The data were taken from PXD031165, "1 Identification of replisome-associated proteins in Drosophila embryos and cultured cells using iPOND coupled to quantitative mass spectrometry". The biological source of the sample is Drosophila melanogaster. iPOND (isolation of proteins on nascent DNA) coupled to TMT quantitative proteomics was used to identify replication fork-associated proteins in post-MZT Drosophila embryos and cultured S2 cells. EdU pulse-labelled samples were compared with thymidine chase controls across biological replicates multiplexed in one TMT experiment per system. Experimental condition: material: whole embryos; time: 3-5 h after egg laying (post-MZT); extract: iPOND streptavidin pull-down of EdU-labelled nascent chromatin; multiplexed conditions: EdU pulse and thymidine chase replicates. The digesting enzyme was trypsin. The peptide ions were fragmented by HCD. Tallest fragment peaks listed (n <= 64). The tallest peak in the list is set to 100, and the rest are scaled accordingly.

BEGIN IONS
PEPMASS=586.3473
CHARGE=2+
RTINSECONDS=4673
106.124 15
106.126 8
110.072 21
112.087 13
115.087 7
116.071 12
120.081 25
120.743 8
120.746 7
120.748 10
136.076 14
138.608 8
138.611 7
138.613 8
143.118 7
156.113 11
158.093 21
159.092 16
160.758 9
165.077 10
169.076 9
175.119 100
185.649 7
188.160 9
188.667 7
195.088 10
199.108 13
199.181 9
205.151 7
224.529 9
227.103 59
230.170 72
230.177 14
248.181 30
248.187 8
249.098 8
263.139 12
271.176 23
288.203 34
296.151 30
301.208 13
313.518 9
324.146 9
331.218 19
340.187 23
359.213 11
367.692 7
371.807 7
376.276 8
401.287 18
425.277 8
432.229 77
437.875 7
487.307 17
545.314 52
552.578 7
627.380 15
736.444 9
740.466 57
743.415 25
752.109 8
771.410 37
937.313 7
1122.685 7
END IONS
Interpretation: [TMT6plex]-SDLPEILR
Confidence: 0.98
Other candidates: none
PTMs: a TMT 6/10/11-plex tag on the N-terminus | Chemical formula: C49[13C]4H91N12[15N]O16 | Precursor mass error: -0.9 ppm | Matched intensity: 49% | Backbone bonds with an ion: 5 of 7 | Precursor neutral mass: 1170.680 Da
Assignments: y1 175.119, b2 432.229, tag ion 230.170, y6 740.466, b3 545.314, b5 771.410, y2 288.203, a5 743.415, int(LPE) 340.187, y2-NH3 271.176, y1-NH3 158.093, y3 401.287, y5 627.380, Imm-R-NH3 112.087